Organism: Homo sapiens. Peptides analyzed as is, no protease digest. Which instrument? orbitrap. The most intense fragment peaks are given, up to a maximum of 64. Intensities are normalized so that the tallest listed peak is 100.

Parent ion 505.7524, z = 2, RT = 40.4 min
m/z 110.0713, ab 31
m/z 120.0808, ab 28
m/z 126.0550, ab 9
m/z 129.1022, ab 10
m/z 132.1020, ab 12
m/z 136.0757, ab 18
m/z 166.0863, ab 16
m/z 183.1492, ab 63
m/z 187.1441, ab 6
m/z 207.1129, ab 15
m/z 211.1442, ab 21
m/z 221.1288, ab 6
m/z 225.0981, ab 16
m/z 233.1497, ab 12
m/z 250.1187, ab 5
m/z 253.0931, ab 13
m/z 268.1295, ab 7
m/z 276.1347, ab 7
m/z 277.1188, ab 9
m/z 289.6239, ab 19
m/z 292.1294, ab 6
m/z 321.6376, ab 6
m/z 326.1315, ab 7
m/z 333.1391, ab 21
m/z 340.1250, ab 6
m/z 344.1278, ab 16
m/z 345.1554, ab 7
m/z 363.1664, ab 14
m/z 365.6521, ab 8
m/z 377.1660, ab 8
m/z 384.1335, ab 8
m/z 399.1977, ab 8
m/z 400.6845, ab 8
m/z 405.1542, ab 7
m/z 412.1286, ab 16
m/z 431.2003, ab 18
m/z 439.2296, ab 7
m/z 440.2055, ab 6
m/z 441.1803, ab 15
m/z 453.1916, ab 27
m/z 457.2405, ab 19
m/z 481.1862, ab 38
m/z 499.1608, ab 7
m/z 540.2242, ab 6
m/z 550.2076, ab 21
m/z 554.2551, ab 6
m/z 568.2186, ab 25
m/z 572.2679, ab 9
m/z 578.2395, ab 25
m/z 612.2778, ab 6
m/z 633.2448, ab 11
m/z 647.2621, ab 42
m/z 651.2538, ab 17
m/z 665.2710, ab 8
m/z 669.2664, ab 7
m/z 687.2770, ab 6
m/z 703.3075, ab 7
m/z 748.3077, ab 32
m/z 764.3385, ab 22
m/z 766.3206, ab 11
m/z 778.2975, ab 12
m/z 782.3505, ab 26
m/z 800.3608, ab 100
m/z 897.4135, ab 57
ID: LPPMDHSTI (confidence 0.99)
PTMs: none; Chemical formula: C44H71N11O14S; Precursor error: -0.0 ppm; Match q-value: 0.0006; Order taken from the database: H6-S7
Matched peaks: [(132.1020, "y1"), (233.1497, "y2"), (457.2405, "y4"), (572.2679, "y5"), (703.3075, "y6"), (800.3608, "y7"), (400.6845, "y7++"), (897.4135, "y8"), (211.1442, "b2"), (440.2055, "b8++"), (439.2296, "y4-H2O"), (782.3505, "y7-H2O"), (431.2003, "b8-H2O++"), (183.1492, "a2"), (340.1250, "int. DHS"), (344.1278, "int. PMD"), (384.1335, "int. MDH"), (441.1803, "int. PPMD"), (481.1862, "int. PMDH"), (568.2186, "int. PMDHS"), (578.2395, "int. PPMDH"), (665.2710, "int. PPMDHS"), (669.2664, "int. PMDHST"), (110.0713, "imm H")]